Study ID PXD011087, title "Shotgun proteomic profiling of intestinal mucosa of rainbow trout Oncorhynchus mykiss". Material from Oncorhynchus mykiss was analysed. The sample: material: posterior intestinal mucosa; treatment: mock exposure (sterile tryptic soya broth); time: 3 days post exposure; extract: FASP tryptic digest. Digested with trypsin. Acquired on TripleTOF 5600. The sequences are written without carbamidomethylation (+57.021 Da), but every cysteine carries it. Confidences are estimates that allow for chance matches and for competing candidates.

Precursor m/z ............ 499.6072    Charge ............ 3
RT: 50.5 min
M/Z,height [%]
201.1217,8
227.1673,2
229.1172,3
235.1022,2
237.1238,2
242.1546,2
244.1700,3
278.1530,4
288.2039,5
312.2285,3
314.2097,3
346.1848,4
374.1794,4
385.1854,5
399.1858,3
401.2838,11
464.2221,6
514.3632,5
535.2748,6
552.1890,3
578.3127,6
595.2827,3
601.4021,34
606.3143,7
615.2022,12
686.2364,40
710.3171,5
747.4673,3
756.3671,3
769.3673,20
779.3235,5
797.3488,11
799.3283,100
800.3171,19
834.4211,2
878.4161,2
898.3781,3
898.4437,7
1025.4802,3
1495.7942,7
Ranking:
1. INHETDSVSLILR, probability 99%
Modifications: none | Monoisotopic mass: 1495.7995 Da | Cleavages seen: 7 of 12 | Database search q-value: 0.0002
Interpreted peaks:
601.4021 → y5
401.2838 → y3
797.3488 → b7
710.3171 → b6
288.2039 → y2
514.3632 → y4
779.3235 → b7-H2O
314.2097 → internal SLI
595.2827 → b5
878.4161 → b8-H2O